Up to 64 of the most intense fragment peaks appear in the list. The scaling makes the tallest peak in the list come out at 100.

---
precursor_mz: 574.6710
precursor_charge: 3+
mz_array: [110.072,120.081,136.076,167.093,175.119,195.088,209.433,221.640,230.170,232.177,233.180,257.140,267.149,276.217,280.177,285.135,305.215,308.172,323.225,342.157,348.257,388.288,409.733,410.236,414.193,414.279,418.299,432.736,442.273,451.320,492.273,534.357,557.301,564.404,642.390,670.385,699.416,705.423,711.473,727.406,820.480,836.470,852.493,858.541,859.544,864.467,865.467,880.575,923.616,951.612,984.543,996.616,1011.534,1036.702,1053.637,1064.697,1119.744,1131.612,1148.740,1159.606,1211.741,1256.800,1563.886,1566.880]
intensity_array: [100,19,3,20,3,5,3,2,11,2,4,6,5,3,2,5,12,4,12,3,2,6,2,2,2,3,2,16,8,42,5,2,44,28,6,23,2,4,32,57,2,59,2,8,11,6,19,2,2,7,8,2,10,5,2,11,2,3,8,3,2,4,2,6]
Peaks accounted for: 451.320 -> y_1+; 564.404 -> y_2+; 711.473 -> y_3+; 858.541 -> y_4+; 442.273 -> b_1+; 221.640 -> b_1++; 557.301 -> b_2+; 670.385 -> b_3+; 727.406 -> b_4+; 864.467 -> b_5+; 432.736 -> b_5++; 1011.534 -> b_6+; 414.279 -> a_1+; 642.390 -> a_3+; 699.416 -> a_4+; 836.470 -> a_5+; 167.093 -> internal-GH-CO; 195.088 -> internal-GH; 257.140 -> internal-HF-CO; 285.135 -> internal-HF; 308.172 -> internal-LGH; 342.157 -> internal-GHF; 110.072 -> imm. H; 120.081 -> imm. F; 305.215 -> whole tag
Proposed peptides:
* (tmtpro)-HDLGHFFLK(tmtpro)	99%
Monoisotopic mass: 1720.9910 Da; Precursor mass error: +0.1 ppm; Explained intensity: 75%; From protein: Flavin reductase (NADPH) (BLVRB, A0A9F5IYG6); Residues: 293-301; Order taken from the database: none

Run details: Taxonomy: Python bivittatus. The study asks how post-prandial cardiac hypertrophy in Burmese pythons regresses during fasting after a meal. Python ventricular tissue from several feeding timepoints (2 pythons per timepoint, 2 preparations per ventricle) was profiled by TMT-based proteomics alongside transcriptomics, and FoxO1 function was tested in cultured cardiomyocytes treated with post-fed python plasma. Conditions of this sample: material: heart ventricle tissue; mixed: pooled feeding timepoints (TMT multiplex). The proteins were cleaved with trypsin. Acquired on Q Exactive HF-X. These are deconvoluted peaks, so an ion of higher charge, the precursor included, can appear at its 1+ m/z.